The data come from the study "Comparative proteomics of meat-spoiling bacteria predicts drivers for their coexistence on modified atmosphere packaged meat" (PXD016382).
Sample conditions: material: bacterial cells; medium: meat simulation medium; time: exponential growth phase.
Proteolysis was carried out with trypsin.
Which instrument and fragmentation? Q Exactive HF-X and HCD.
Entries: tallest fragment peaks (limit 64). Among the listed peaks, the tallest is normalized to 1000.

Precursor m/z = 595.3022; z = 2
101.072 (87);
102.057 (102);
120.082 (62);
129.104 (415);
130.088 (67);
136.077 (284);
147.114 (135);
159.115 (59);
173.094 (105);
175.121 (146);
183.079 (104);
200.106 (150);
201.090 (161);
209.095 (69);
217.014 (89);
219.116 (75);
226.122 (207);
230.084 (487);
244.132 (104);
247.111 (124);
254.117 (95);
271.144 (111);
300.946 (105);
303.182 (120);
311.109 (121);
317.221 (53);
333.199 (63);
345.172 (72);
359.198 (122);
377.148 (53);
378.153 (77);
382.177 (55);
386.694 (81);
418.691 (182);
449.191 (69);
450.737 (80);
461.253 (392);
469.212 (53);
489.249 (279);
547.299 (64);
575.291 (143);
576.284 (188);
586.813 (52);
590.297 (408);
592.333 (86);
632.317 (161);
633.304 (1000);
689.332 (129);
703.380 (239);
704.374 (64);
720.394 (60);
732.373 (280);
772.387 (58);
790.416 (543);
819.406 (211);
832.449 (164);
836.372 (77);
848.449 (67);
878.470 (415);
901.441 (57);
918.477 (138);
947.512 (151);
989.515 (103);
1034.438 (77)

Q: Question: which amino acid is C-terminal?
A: Residue: arginine (R).

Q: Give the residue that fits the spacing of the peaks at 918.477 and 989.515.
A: The distance between the peaks is 71.038, which fits the residue mass of alanine (A), 71.037.

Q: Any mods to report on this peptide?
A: No, there is none to report.

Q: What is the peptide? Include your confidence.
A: EAAQSLTGEQR (high, 99%)

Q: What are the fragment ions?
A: 101.072 -> immonium Q | 102.057 -> a1 | 173.094 -> a2 | 175.121 -> y1 | 183.079 -> b2-H2O | 201.090 -> b2 | 244.132 -> a3 | 254.117 -> b3-H2O | 271.144 -> int(AAQ) | 303.182 -> y2 | 359.198 -> int(SLTG) | 382.177 -> b4-H2O | 450.737 -> y8-H2O 2+ | 469.212 -> b5-H2O | 489.249 -> y4 | 590.297 -> y5 | 703.380 -> y6 | 790.416 -> y7 | 918.477 -> y8 | 989.515 -> y9

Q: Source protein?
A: Alanine racemase (alr, A0AB35FZJ6, Leuconostoc gelidum), residues 113 to 123; number of other genes with the same peptide: 1.

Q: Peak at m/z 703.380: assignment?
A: Peak at m/z 703.380, assigned y6: the last 6 residues (LTGEQR), charge 1+.

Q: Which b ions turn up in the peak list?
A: b2.

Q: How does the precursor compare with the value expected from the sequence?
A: The calculated m/z is 595.2940, so the error is +13.7 ppm.